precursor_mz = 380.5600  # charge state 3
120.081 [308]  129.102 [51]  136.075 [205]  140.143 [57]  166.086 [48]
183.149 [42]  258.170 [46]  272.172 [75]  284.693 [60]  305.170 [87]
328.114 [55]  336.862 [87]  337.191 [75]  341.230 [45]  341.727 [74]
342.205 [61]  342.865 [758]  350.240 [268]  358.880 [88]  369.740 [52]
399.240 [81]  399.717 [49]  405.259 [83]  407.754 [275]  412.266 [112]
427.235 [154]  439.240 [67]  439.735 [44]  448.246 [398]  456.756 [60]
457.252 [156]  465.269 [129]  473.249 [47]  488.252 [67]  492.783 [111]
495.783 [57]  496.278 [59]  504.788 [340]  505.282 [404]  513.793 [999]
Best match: LPDDVRRRL
Probability correct: 0.99
Formula: C48H86N18O14; Mass error: +0.9 ppm; Cleavages seen: 5 of 8; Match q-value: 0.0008; Species: Homo sapiens; Measured neutral mass: 1138.658 Da
Fragment annotation: 513.793 = y8^2; 342.865 = y8^3; 505.282 = y8-17^2; 504.788 = b8^2; 407.754 = y6^2; 350.240 = y5^2; 465.269 = y7^2; 399.240 = y6-17^2; 272.172 = y6^3; 341.727 = y5-17^2; 456.756 = y7-17^2; 496.278 = b8-17^2; 495.783 = b8-18^2; 328.114 = internal PDD; 183.149 = a2

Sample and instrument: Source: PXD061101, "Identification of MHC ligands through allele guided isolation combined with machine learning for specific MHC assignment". The material is from Homo sapiens. Measurement was carried out with no protease digestion. Tandem mass spectra were obtained on Q Exactive by means of HCD fragmentation.